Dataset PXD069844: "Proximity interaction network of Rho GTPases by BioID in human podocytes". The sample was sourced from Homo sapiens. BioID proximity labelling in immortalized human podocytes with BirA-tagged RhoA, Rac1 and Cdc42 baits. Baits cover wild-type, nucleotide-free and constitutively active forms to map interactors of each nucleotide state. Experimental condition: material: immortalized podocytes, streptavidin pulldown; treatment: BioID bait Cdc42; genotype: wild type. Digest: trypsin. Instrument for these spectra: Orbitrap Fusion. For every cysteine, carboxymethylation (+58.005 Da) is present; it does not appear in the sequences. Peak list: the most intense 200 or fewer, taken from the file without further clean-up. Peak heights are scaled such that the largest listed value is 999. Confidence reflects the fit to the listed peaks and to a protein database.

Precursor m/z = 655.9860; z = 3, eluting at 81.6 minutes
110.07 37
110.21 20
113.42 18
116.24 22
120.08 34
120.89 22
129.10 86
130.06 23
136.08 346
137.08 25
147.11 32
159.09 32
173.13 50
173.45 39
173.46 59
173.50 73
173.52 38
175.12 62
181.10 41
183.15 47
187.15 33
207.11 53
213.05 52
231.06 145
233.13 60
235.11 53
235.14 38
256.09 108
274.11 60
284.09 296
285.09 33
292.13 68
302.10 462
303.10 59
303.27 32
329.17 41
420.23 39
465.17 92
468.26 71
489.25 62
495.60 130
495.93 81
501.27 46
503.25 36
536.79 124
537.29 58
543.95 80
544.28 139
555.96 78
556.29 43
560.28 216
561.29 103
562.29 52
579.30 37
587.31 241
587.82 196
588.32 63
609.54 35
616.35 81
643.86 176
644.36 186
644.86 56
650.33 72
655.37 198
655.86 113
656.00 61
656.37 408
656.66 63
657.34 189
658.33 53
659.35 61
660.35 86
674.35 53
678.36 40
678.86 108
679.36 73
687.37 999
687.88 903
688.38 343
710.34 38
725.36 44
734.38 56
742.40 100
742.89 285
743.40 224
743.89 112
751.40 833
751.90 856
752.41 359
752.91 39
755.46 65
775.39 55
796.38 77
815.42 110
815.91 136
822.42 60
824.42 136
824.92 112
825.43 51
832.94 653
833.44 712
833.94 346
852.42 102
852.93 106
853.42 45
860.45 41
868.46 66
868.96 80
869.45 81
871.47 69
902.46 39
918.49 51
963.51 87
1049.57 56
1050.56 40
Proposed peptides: {"(fo)-DSAYQSITHYRPVSASR": "65%", "DS(fo)AYQSITHYRPVSASR": "20%", "something unlisted": "15%"}
Positional isomers that this scan does not fully resolve.
Protein: Emerin (EMD, P50402) | Organism: Homo sapiens | Observed mass: 1964.936 Da
Peak annotations (top candidate):
110.07 imm(H)
136.08 imm(Y)
137.08 imm(Y)+i
175.12 y1
207.11 int. AY-CO
213.05 b2-H2O
231.06 b2
235.11 int. AY
274.11 a3
284.09 b3-H2O
285.09 b3-H2O+i
292.13 int. YQ
302.10 b3
303.10 b3+i
420.23 y4
465.17 b4
468.26 y8²⁺
536.79 y9²⁺
537.29 y9²⁺+i
579.30 y15³⁺
587.31 y10²⁺
587.82 y10²⁺+i
588.32 y10²⁺+2i
616.35 y6
643.86 y11²⁺
644.36 y11²⁺+i
644.86 y11²⁺+2i
678.36 y12-H2O²⁺
678.86 y12-NH3²⁺
679.36 y12-NH3²⁺+i
687.37 y12²⁺
687.88 y12²⁺+i
688.38 y12²⁺+2i
742.40 y13-H2O²⁺
742.89 y13-NH3²⁺
743.40 y13-NH3²⁺+i
743.89 y13-NH3²⁺+2i
751.40 y13²⁺
751.90 y13²⁺+i
752.41 y13²⁺+2i
752.91 y13²⁺+3i
824.42 y14-NH3²⁺
824.92 y14-NH3²⁺+i
825.43 y14-NH3²⁺+2i
832.94 y14²⁺
833.44 y14²⁺+i
833.94 y14²⁺+2i
868.46 y15²⁺
868.96 y15²⁺+i
918.49 y8-NH3